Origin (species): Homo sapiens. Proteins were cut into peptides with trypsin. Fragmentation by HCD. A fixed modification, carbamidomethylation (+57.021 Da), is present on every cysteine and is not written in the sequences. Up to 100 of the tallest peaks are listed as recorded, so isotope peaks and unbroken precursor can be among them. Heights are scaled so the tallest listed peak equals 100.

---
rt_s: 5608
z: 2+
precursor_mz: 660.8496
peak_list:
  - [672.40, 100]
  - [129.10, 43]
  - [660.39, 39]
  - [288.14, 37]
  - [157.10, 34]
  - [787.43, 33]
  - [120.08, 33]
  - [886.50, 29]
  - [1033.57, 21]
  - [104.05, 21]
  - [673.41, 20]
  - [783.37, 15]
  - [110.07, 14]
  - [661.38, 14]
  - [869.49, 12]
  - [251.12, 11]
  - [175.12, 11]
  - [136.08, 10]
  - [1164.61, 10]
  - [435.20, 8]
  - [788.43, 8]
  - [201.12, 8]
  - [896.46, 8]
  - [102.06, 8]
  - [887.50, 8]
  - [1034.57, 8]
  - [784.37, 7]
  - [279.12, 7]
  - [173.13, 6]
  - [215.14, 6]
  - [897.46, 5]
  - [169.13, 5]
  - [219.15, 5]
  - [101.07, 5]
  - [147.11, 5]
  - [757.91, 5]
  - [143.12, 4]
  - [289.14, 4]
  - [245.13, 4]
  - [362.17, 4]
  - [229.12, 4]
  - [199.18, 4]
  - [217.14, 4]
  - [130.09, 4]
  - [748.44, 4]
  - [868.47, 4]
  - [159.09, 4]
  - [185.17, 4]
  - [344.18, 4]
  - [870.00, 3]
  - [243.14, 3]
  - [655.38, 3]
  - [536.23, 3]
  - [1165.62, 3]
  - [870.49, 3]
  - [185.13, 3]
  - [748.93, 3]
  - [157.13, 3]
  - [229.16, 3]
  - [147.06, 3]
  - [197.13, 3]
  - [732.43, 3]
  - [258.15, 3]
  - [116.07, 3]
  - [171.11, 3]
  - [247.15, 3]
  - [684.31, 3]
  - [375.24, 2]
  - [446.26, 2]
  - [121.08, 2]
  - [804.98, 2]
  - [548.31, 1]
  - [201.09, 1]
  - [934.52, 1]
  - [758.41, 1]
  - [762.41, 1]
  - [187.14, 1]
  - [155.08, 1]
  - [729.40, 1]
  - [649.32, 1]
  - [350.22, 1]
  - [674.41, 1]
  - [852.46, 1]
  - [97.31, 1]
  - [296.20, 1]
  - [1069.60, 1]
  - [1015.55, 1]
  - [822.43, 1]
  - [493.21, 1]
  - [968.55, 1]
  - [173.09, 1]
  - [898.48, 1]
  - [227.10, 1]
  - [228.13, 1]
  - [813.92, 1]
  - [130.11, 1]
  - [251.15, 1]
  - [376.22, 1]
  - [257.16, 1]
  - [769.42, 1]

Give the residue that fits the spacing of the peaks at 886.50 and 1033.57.
The residue mass of phenylalanine (F) is 147.07, which matches the gap of 147.07.

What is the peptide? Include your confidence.
[+43.0058]-IMFVDPSLTVR (0.99)

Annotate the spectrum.
104.05 imm(M)
120.08 imm(F)
121.08 imm(F) M+1
129.10 a1
130.11 a1 M+1
157.10 b1
173.13 SL-28 internal
175.12 y1
187.14 LT-28 internal
197.13 LT-18 internal
201.12 SL internal
215.14 LT internal
219.15 FV-28 internal
247.15 FV internal
251.12 MF-28 internal
257.16 y2-17
279.12 MF internal
288.14 b2
289.14 b2 M+1
375.24 y3
435.20 b3
493.21 MFVD internal
655.38 y6-17
672.40 y6
673.41 y6 M+1
674.41 y6 M+2
769.42 y7-18
787.43 y7
788.43 y7 M+1
886.50 y8
887.50 y8 M+1
1015.55 y9-18
1033.57 y9
1034.57 y9 M+1
1164.61 y10
1165.62 y10 M+1

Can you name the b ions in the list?
b1, b2 and b3.